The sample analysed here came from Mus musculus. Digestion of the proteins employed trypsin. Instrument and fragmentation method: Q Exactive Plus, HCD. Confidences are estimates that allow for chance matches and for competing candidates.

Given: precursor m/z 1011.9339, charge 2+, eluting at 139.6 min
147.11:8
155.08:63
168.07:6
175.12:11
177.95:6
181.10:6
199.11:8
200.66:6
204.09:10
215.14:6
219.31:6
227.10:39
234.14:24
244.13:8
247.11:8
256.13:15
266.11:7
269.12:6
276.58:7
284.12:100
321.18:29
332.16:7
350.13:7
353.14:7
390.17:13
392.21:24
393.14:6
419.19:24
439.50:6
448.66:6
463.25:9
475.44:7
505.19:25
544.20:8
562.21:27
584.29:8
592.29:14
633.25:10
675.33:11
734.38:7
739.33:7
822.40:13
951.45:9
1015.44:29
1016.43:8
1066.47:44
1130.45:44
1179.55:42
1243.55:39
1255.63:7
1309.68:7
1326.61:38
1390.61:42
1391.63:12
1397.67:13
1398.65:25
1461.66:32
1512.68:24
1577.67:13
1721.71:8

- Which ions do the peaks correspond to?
  147.11 is y1 +K | 234.14 is y2 +S | 321.18 is y3 +S | 392.21 is y4 +A | 463.25 is y5 +A | 592.29 is y6 +E | 739.33 is y7 +M[Oxidation] | 1015.44 is y9 +EF | 1130.45 is y10 +D | 1243.55 is y11 +L | 1390.61 is y12 +F | 1461.66 is y13 +A | 155.08 is b2 +GP | 284.12 is b3 +E | 562.21 is b5 +YD | 633.25 is b6 +A | 675.33 is y7-CH4SO | 822.40 is y8-CH4SO | 951.45 is y9-CH4SO | 1066.47 is y10-CH4SO | 1179.55 is y11-CH4SO | 1326.61 is y12-CH4SO | 1512.68 is y14-CH4SO | 1721.71 is y15-H2O | 266.11 is b3-H2O | 544.20 is b5-H2O | 256.13 is a3 | 199.11 is internal PE-CO | 227.10 is internal PE | 350.13 is internal YDA | 390.17 is internal PEY | 505.19 is internal PEYD

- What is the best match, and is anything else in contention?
  GPEYDAFLDEFM[Oxidation]EAASSK [very strong]